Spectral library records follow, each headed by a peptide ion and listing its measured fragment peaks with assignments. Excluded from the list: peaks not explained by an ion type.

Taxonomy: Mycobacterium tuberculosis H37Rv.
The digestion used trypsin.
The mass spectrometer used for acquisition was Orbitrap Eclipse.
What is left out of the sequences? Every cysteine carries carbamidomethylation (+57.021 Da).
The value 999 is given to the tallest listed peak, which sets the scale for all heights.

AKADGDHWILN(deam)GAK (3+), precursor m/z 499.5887
1. 110.0709	186 (H immonium)
2. 129.1018	999 (y1-18)
3. 130.0858	138 (y1-17)
4. 147.1124	215 (y1)
5. 159.0912	257 (W immonium)
6. 200.1392	127 (b2)
7. 275.1714	367 (y3)
8. 390.1997	283 (y4)
9. 470.2536	79 (y8(2+))
10. 503.2841	224 (y5)
11. 554.2764	216 (b10(2+))
12. 616.3663	165 (y6)
13. 649.3143	328 (y12(2+))
14. 695.3112	143 (b7)
15. 802.4456	182 (y7)
Match confidence: confident

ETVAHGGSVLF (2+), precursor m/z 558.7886
1. 110.0711	159 (H immonium)
2. 120.0806	949 (F immonium)
3. 166.0859	909 (y1)
4. 213.0863	75 (b2-18)
5. 279.1703	313 (y2)
6. 409.2215	92 (int. TVAH)
7. 510.2677	112 (a5)
8. 520.2529	128 (b5-18)
9. 538.2639	248 (b5)
10. 577.2751	74 (b6-18)
11. 595.2859	131 (b6)
12. 634.2946	139 (b7-18)
13. 652.3093	153 (b7)
14. 721.3279	719 (b8-18)
15. 739.3384	532 (b8)
16. 810.4133	175 (a9)
17. 820.3972	999 (b9-18)
18. 838.4066	725 (b9)
19. 923.4940	90 (a10)
20. 933.4800	132 (b10-18)
21. 951.4885	300 (b10)
Match confidence: confident

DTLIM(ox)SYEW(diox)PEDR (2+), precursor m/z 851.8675
1. 136.0753	111 (Y immonium)
2. 158.0920	29 (y1-17)
3. 175.1190	312 (y1)
4. 189.0866	89 (a2)
5. 199.0712	174 (b2-18)
6. 217.0822	176 (b2)
7. 235.0740	45 (int. M(ox)S)
8. 261.1285	75 (int. IM(ox))
9. 290.1460	155 (y2)
10. 312.1564	999 (b3-18)
11. 330.1665	260 (b3)
12. 415.2536	56 (a4)
13. 443.2505	106 (b4)
14. 499.2119	84 (y4-17)
15. 516.2434	551 (y4)
16. 717.2863	462 (y5-17)
17. 734.3128	208 (y5)
18. 845.3494	50 (y6-18)
19. 863.3567	297 (y6)
20. 1026.4170	303 (y7)
21. 1095.4470	69 (y8-18)
22. 1113.4498	815 (y8)
23. 1196.4885	830 (y9-64)
24. 1260.4871	390 (y9)
25. 1309.5686	141 (y10-64)
26. 1373.5731	59 (y10)
Match confidence: fairly confident

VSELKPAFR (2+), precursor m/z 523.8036
1. 120.0806	80 (F immonium)
2. 159.1124	104 (a2)
3. 169.0967	76 (b2-18)
4. 175.1185	173 (y1)
5. 187.1074	73 (b2)
6. 298.1391	160 (b3-18)
7. 316.1528	73 (b3)
8. 421.7490	94 (y7-18(2+))
9. 473.2522	62 (y4-17)
10. 474.2692	271 (y8(2+))
11. 490.2733	999 (y4)
12. 618.3728	215 (y5)
13. 731.4572	203 (y6)
14. 860.4921	148 (y7)
15. 947.5254	84 (y8)
Match confidence: confident